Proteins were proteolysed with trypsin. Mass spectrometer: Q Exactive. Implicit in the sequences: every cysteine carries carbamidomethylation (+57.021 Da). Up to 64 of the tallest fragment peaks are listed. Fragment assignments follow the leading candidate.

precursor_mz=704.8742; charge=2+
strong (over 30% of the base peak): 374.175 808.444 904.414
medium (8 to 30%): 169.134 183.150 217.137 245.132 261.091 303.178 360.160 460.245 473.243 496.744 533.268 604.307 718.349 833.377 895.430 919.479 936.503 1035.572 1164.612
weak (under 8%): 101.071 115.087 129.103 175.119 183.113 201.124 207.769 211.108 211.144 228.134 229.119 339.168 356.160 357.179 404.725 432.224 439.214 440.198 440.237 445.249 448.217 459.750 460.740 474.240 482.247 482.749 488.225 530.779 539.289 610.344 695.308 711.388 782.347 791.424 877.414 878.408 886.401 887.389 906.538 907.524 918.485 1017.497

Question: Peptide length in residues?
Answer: Its length is 12 residues.

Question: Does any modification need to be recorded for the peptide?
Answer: No, none to report.

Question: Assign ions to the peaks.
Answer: y1+ +R = 175.119; y2+ +Q = 303.178; y3+ +H = 440.237; y5+ +GL = 610.344; y6+ +T = 711.388; y7+ +P = 808.444; y7++ = 404.725; y8+ +Q = 936.503; y9+ +V = 1035.572; y10+ +E = 1164.612; b2+ +IM = 245.132; b3+ +E = 374.175; b4+ +V = 473.243; y7-NH3+ = 791.424; y8-H2O+ = 918.485; y8-NH3+ = 919.479; y8-H2O++ = 459.750; y8-NH3++ = 460.245; a2+ = 217.137; a4+ = 445.249; int(EV-CO) = 201.124; int(EV-H2O) = 211.108; int(VQ) = 228.134; int(EV) = 229.119; int(ME) = 261.091; int(EVQ-H2O) = 339.168; int(EVQ) = 357.179; int(MEV) = 360.160; imm. Q = 101.071

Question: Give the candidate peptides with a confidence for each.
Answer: IMEVQPTGLHQR
Probability: 99%
Could also be: none found

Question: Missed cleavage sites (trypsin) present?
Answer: No site was missed.

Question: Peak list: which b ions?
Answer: b2, b3 and b4.

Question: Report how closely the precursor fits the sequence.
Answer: The theoretical value, m/z 704.8719, yields a relative error of +3.2 ppm.